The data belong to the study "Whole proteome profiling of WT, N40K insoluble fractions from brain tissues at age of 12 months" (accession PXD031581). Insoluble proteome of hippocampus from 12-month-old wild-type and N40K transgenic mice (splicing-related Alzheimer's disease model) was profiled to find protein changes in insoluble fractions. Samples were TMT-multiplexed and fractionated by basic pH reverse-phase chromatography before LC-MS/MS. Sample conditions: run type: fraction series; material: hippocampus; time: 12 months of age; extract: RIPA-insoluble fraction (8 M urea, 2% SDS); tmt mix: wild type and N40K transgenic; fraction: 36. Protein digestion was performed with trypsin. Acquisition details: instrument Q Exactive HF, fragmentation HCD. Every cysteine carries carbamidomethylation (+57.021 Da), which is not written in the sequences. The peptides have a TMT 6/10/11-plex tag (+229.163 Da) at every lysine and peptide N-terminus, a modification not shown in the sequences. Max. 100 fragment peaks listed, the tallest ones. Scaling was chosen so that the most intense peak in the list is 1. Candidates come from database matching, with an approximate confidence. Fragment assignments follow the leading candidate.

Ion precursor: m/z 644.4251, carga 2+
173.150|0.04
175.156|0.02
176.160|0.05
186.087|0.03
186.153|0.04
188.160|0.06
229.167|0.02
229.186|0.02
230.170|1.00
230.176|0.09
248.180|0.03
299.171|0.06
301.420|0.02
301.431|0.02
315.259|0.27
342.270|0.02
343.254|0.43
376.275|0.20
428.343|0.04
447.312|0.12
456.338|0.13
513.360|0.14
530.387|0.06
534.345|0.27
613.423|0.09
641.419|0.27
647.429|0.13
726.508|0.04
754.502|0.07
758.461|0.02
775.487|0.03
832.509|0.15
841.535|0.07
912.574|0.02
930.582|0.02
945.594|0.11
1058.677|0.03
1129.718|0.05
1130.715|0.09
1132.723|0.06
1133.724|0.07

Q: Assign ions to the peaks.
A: int. GQ = 186.087, cleaved tag = 230.170, int. LGQ = 299.171, a1 = 315.259, b1 = 343.254, y1 = 376.275, a2 = 428.343, y2 = 447.312, b2 = 456.338, b3 = 513.360, y3 = 534.345, a4 = 613.423, b4 = 641.419, y4 = 647.429, a5 = 726.508, b5 = 754.502, y5-NH3 = 758.461, y5 = 775.487, y6 = 832.509, b6 = 841.535, b7 = 912.574, y7 = 945.594

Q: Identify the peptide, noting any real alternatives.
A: LLGQISAK (99%)

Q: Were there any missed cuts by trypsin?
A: Missed cleavages: none.

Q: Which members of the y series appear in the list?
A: y1, y2, y3, y4, y5, y6 and y7.

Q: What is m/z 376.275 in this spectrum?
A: mz=376.275; ion=y1; description=the last residue (K), charge 1+

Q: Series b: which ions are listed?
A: b1, b2, b3, b4, b5, b6 and b7.